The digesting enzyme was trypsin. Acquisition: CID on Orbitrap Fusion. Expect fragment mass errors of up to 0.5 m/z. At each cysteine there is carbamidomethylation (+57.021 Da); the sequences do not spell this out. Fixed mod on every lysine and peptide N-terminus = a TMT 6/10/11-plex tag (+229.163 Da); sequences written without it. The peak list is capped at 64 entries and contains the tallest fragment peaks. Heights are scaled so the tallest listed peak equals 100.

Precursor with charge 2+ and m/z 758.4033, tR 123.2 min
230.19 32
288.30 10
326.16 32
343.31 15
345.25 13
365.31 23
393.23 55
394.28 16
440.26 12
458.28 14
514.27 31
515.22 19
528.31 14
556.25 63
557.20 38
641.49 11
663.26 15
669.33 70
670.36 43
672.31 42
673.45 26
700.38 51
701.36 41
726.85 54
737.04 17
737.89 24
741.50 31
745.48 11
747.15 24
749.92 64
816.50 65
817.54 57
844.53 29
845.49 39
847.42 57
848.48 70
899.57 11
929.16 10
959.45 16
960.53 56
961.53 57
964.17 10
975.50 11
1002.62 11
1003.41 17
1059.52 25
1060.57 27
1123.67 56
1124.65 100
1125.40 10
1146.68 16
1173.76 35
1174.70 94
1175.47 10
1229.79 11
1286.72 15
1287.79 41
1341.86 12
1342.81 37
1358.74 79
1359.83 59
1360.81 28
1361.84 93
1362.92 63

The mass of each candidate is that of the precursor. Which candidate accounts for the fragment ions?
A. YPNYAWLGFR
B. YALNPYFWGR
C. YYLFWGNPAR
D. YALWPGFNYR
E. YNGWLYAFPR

C
Matches (b and y ions) = 3 for A, 3 for B, 14 for C, 3 for D and 4 for E.

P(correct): 0.99
Peak labels: b3 at 669.33, b4 at 816.50, b2 at 556.25, y7 at 847.42, y9 at 1123.67, y8 at 960.53, b1 at 393.23, y6 at 700.38, y5 at 514.27, b6 at 1059.52, a1 at 365.31, b1 M+1 at 394.28, y3 at 343.31, a2 at 528.31, y4-NH3 at 440.26, b5 at 1002.62, a3 at 641.49